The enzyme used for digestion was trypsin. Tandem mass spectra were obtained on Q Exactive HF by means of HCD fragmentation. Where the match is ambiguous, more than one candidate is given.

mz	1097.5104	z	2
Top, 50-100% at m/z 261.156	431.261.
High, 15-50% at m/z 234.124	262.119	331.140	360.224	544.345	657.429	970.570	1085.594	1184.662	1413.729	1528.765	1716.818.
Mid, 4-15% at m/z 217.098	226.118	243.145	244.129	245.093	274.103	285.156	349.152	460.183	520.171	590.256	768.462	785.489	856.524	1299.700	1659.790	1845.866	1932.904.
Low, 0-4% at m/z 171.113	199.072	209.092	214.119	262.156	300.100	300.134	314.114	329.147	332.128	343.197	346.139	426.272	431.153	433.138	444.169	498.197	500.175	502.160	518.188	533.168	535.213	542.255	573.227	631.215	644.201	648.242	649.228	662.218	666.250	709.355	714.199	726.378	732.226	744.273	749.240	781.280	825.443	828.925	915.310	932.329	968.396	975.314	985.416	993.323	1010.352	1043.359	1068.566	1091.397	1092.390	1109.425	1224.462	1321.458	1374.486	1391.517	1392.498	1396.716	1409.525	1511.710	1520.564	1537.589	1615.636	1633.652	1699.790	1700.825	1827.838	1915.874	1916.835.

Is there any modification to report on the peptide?
None to report.

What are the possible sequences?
{"NFSEGMDNDVDNAQLIAVNK": "very high"}

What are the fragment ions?
171.113 (int(AV)); 214.119 (int(VN)); 234.124 (a2); 243.145 (y2-H2O); 244.129 (y2-NH3); 245.093 (b2-NH3); 261.156 (y2); 262.119 (b2); 274.103 (int(SEG)); 285.156 (int(AVN)); 329.147 (int(NDV)); 331.140 (b3-H2O); 332.128 (b3-NH3); 343.197 (y3-NH3); 349.152 (b3); 360.224 (y3); 426.272 (int(AQLI)); 431.261 (y4); 433.138 (int(EGMD)); 460.183 (b4-H2O); 518.188 (b5-NH3); 535.213 (b5); 544.345 (y5); 648.242 (b6-H2O); 649.228 (b6-NH3); 657.429 (y6); 666.250 (b6); 768.462 (y7-NH3); 781.280 (b7); 785.489 (y7); 856.524 (y8); 970.570 (y9); 993.323 (b9-NH3); 1010.352 (b9); 1068.566 (y10-NH3); 1085.594 (y10); 1091.397 (b10-H2O); 1092.390 (b10-NH3); 1109.425 (b10); 1184.662 (y11); 1224.462 (b11); 1299.700 (y12); 1321.458 (b12-NH3); 1391.517 (b13-H2O); 1392.498 (b13-NH3); 1396.716 (y13-NH3); 1409.525 (b13); 1413.729 (y13); 1520.564 (b14-NH3); 1528.765 (y14); 1537.589 (b14); 1633.652 (b15-NH3); 1659.790 (y15); 1699.790 (y16-NH3); 1716.818 (y16); 1827.838 (y17-H2O); 1845.866 (y17); 1915.874 (b18-H2O); 1916.835 (b18-NH3); 1932.904 (y18)

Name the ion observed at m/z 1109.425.
The m/z 1109.425 peak is b10, meaning the first 10 residues (NFSEGMDNDV), charge 1+.

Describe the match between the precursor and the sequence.
Since the calculated m/z is 1097.5077, the error works out to +2.5 ppm.

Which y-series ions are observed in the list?
y2, y3, y4, y5, y6, y7, y8, y9, y10, y11, y12, y13, y14, y15, y16, y17 and y18.